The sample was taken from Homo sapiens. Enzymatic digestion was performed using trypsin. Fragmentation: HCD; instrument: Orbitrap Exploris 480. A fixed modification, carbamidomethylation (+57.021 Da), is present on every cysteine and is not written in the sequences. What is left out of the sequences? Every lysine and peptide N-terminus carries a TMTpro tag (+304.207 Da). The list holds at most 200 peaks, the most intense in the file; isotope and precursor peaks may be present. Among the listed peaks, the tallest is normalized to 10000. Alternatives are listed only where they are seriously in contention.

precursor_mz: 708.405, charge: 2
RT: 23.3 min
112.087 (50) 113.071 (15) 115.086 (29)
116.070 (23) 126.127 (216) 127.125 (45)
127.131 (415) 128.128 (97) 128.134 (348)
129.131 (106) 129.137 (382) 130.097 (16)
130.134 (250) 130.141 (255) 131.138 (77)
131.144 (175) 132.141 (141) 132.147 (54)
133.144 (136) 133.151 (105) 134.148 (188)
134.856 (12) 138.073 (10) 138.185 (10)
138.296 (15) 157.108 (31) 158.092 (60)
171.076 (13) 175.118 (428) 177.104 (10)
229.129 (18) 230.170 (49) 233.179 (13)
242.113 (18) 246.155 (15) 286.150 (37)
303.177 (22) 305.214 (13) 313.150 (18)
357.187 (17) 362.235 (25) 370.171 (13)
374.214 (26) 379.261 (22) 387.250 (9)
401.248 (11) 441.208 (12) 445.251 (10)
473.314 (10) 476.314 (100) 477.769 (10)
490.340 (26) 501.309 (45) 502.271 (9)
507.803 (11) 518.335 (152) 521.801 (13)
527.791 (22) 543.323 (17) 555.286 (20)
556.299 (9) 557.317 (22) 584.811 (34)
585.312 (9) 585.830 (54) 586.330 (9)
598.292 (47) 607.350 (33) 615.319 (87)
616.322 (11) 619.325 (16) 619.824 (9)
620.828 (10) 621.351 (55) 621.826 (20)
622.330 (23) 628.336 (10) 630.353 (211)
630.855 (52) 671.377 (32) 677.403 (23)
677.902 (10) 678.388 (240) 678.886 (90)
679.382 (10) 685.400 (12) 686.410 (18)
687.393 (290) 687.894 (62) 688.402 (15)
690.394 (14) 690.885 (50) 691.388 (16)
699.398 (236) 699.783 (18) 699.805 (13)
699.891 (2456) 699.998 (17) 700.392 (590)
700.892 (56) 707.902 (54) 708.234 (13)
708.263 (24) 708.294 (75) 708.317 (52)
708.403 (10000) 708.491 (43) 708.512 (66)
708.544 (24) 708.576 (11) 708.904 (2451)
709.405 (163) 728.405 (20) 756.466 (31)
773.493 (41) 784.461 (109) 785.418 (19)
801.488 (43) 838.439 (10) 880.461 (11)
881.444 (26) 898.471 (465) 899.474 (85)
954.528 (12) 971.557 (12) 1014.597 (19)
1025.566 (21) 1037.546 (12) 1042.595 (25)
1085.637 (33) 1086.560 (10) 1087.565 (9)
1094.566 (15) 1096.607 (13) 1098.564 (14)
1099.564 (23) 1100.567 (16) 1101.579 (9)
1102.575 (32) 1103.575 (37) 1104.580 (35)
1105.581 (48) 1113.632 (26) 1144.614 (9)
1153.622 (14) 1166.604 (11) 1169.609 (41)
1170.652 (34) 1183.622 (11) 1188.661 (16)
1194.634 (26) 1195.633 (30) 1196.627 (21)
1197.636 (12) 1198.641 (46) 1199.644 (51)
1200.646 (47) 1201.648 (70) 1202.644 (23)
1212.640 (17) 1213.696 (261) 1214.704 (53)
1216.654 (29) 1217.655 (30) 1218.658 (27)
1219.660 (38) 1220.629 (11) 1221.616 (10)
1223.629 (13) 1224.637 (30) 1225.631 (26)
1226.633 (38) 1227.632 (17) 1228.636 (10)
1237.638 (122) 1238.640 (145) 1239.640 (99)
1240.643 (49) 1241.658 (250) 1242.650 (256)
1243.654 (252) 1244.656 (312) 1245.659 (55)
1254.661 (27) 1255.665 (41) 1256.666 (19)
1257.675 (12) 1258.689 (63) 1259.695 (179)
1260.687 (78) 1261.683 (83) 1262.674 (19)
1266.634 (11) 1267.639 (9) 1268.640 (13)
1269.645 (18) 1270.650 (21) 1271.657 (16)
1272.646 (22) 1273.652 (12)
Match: GRP(+15.99)GLP(+15.99)GAAGAR (medium)
Identified fragments:
175.118 → y1
246.155 → y2
303.177 → y3
374.214 → y4
445.251 → y5
502.271 → y6
615.319 → y7
728.405 → y8
785.418 → y9
898.471 → y10
527.791 → y11 2+
362.235 → b1
518.335 → b2
801.488 → b5
971.557 → b7
1042.595 → b8
521.801 → b8 2+
1113.632 → b9
557.317 → b9 2+
1170.652 → b10
585.830 → b10 2+
621.351 → b11 2+
157.108 → y1-H2O
158.092 → y1-NH3
229.129 → y2-NH3
286.150 → y3-NH3
357.187 → y4-NH3
598.292 → y7-NH3
881.444 → y10-NH3
1037.546 → y11-NH3
501.309 → b2-NH3
671.377 → b4-NH3
784.461 → b5-NH3
954.528 → b7-NH3
477.769 → b7-NH3 2+
1025.566 → b8-NH3
1096.607 → b9-NH3
1153.622 → b10-NH3
490.340 → a2
773.493 → a5
1014.597 → a8
1085.637 → a9
699.398 → p-H2O 2+
699.891 → p-NH3 2+
708.403 → p 2+
171.076 → internal P(+15.99)G
242.113 → internal P(+15.99)GA
313.150 → internal P(+15.99)GAA
370.171 → internal P(+15.99)GAAG
441.208 → internal P(+15.99)GAAGA
112.087 → R-NH3 immonium
305.214 → intact tag
126.127 → reporter
127.125 → reporter
127.131 → reporter
128.128 → reporter
128.134 → reporter
129.131 → reporter
129.137 → reporter
130.134 → reporter
130.141 → reporter
131.138 → reporter
131.144 → reporter
132.141 → reporter
132.147 → reporter
133.144 → reporter
133.151 → reporter
134.148 → reporter
586.330 → b10 2+ M+1
616.322 → y7 M+1
700.392 → p-NH3 2+ M+1
700.892 → p-NH3 2+ M+2
899.474 → y10 M+1